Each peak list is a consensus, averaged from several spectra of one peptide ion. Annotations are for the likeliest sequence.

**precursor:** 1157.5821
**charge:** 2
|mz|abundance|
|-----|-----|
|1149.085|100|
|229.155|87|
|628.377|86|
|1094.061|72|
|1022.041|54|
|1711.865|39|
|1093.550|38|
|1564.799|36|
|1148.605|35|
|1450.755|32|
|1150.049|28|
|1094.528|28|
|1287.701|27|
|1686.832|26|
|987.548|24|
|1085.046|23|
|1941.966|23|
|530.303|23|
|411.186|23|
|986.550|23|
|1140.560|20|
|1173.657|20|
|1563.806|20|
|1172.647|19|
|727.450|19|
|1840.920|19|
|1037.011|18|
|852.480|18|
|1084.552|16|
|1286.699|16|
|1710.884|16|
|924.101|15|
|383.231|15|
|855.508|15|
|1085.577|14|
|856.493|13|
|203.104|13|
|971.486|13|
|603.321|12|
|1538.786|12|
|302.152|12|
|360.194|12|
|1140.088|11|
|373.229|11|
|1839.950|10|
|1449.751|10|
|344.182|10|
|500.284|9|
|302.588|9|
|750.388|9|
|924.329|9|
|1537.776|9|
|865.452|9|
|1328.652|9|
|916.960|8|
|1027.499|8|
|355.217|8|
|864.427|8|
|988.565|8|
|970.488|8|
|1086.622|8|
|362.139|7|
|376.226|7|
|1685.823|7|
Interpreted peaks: y5 628.38; y6 +V 727.45; y7 +Q 855.51; y8 +M 986.55; y10 +SV 1172.65; y11 +N(+0.98) 1287.70; y12 +Y 1450.76; y13 +N 1564.80; y14 +F 1711.87; y15 +E 1840.92; y16 +T 1941.97; y16^2+ 971.49; y17^2+ +M 1037.01; y18^2+ +L 1093.55; b3 +KLM 373.23; b5 +TE 603.32; b6 +F 750.39; b7 +N 864.43; b8 +Y 1027.50; b11 +N(+0.98)SV 1328.65; b14 +MQV 1686.83; b16^2+ +PR 970.49; b18^2+ +VE 1084.55; y18-NH3^2+ 1085.05; b3-H2O 355.22; p-H2O^2+ 1148.61; p-NH3^2+ 1149.09; internal MTE 362.14; y8 iso1 987.55; y8 iso2 988.57; y18^2+ iso1 1094.06; y10 iso1 1173.66
Putative peptide: KLMTEFNYN(+0.98)SVMQVPRVEK
Confidence in the match: 0.95
Elemental formula: C102H164N26O31S2; Monoisotopic mass: 2313.1497 Da; Matched intensity: 60%; Species: Escherichia coli; Residues whose order the peaks leave open: S10-V11, P15-R16, V17-E18

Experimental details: Sample: Escherichia coli. The experiment used HCD for fragmentation.